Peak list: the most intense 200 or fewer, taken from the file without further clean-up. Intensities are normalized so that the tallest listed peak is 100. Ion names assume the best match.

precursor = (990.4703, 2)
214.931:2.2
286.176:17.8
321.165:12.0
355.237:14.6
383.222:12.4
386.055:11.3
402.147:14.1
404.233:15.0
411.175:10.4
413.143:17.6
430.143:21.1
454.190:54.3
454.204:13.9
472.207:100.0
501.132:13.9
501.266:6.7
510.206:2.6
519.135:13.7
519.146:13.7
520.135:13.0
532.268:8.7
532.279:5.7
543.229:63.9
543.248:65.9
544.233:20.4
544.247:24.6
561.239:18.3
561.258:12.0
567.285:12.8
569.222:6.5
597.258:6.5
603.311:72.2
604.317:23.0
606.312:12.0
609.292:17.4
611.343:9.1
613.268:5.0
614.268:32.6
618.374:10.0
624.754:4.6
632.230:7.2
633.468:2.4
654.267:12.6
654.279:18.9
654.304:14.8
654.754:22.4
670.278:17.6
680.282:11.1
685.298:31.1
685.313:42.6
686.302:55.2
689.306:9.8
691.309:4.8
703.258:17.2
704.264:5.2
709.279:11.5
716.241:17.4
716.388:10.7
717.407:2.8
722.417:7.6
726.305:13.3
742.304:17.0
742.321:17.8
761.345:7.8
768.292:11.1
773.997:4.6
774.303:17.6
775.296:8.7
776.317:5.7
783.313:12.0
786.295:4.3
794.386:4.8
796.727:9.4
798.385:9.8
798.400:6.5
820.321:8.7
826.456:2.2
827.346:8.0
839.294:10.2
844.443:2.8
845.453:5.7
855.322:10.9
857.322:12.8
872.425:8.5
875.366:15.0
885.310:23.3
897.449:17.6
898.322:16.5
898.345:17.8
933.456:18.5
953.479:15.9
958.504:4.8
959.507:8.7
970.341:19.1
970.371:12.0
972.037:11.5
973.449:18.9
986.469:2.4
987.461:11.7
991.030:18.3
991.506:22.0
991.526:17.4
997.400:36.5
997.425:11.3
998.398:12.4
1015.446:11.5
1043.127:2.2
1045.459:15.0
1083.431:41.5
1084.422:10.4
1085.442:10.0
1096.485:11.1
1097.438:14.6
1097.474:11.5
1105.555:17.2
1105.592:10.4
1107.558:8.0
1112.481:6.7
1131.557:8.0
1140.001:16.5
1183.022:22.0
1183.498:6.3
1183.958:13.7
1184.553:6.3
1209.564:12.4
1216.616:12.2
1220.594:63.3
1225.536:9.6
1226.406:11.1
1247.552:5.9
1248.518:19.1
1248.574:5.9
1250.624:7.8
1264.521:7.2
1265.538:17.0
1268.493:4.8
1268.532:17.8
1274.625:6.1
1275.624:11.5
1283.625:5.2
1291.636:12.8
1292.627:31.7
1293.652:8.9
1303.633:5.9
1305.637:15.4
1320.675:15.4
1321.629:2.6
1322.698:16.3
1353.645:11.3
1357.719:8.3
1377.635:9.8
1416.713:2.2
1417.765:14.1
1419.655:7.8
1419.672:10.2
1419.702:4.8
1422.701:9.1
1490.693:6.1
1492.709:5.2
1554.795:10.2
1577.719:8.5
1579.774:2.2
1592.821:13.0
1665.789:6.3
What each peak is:
472.207: b5-H2O
532.268: y4
543.248: b6-H2O
544.247: b6-H2O iso1
561.258: b6
603.311: y5
604.317: y5 iso1
689.306: b7
716.388: y6
742.321: b8-H2O
826.456: y7-H2O
844.443: y7
875.366: b9
958.504: y8
1105.555: y9
1220.594: y10
1264.521: b12
1274.625: y11-NH3
1291.636: y11
1377.635: b13
1419.672: y12
1490.693: y13
1577.719: b15
ID: [Formyl]-SSLSSAQADFNQLAELDR (doubtful, 25%); or another sequence or form (leaning, 75%)
Observed mass: 1978.926 Da

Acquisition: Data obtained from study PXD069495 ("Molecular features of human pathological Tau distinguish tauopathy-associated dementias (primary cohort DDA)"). Taxon: Homo sapiens. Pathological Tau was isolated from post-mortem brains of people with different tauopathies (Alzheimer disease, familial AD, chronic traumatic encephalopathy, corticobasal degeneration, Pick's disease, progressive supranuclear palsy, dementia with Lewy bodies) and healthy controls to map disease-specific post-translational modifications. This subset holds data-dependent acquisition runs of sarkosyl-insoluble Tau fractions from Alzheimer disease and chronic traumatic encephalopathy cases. Sample details: material: cerebral cortex; clinical group: chronic traumatic encephalopathy; extract: sarkosyl-insoluble fraction. The digesting enzyme was trypsin. Note that the instrument was timsTOF Pro.